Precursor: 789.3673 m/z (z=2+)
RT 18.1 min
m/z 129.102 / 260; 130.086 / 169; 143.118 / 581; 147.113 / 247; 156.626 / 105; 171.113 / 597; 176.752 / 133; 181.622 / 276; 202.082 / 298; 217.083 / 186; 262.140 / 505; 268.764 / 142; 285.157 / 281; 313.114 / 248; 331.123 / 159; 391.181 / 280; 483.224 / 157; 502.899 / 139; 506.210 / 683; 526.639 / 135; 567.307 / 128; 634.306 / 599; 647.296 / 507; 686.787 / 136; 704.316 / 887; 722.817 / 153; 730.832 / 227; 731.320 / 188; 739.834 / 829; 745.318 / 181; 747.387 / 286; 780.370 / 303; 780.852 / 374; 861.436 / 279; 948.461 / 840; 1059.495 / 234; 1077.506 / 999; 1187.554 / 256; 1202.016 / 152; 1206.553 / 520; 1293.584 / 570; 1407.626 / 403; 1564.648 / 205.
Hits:
1) VANSEESNLKDEDK [99%]
Calculated mass: 1576.7217 Da | Mass error: -1.0 ppm | Share of listed intensity explained: 87% | Bond coverage: 13 of 13 | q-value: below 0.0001 | Observed mass: 1576.720 Da | Order not fixed by the main ion series: none
What each peak is:
| m/z | ion |
|---|---|
| 1077.506 | y9 |
| 704.316 | y12^2 |
| 948.461 | y8 |
| 739.834 | y13^2 |
| 506.210 | y4 |
| 634.306 | y5 |
| 171.113 | b2 |
| 143.118 | a2 |
| 1293.584 | y11 |
| 1206.553 | y10 |
| 647.296 | y11^2 |
| 262.140 | y2 |
| 1407.626 | y12 |
| 780.852 | p-NH3^2 |
| 780.370 | p-H2O^2 |
| 202.082 | int(NS) |
| 747.387 | y6 |
| 285.157 | b3 |
| 391.181 | y3 |
| 861.436 | y7 |
| 129.102 | y1-H2O |
| 1187.554 | b11 |
| 313.114 | int(NSE-H2O) |
| 147.113 | y1 |
| 1059.495 | y9-H2O |
| 730.832 | y13-H2O^2 |
| 731.320 | y13-NH3^2 |
| 217.083 | int(SE) |
| 130.086 | y1-NH3 |
| 331.123 | int(NSE) |
| 483.224 | b5-H2O |

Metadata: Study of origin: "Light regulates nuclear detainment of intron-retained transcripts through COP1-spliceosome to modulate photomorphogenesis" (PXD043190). The sample under study is from Arabidopsis thaliana. The sample: genotype: DCS2 overexpression (YFP tag); treatment: immunoprecipitation bait DCS2 (YFP tag). Proteolysis: trypsin. Measured on Orbitrap Fusion (HCD).